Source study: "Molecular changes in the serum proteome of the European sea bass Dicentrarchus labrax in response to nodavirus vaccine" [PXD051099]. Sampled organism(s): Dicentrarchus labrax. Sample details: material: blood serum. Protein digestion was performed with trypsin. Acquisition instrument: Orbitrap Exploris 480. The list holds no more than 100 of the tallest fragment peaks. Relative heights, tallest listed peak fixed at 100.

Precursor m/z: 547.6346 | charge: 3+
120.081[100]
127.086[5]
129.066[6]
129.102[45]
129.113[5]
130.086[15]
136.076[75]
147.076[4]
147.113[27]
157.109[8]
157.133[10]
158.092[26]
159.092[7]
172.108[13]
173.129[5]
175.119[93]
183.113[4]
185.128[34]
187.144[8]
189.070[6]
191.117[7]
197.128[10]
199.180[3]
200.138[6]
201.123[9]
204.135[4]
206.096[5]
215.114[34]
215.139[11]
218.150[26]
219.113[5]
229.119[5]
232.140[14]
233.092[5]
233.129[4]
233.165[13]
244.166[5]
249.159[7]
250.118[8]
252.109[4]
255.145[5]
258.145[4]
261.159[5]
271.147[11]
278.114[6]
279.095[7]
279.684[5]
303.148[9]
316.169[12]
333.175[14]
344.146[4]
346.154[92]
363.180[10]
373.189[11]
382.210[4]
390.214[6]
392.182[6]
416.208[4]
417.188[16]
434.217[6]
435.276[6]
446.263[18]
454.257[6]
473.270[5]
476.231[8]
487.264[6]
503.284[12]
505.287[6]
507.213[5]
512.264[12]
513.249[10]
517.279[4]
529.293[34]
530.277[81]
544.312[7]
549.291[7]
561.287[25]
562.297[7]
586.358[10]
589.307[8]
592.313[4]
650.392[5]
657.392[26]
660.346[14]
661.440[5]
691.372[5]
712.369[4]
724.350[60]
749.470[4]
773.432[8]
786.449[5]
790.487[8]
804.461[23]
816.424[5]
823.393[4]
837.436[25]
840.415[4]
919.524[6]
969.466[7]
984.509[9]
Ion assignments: 120.081 [imm(F)], 136.076 [imm(Y)], 724.350 [y6], 129.102 [y1-H2O], 147.113 [y1], 218.150 [y2], 657.392 [b7], 561.287 [y5], 837.436 [y7], 804.461 [b8], 446.263 [y4], 130.086 [y1-NH3], 333.175 [y3], 586.358 [b6], 201.123 [y2-NH3], 984.509 [y8], 392.182 [internal LYD], 200.138 [y2-H2O], 786.449 [b8-H2O], 473.270 [b5], 344.146 [internal DID], 712.369 [b13^2]
Top hit: LKGSSIAFLYDIDAK - 0.99
Modifications: none; Molecular formula: C76H121N17O23; Matched intensity: 38%; Bond coverage: 10 of 14; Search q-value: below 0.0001; Protein: Vitellogenin domain-containing protein (apobb.1, A0A8C4GX89); Location: 2101-2115; Neutral mass: 1639.882 Da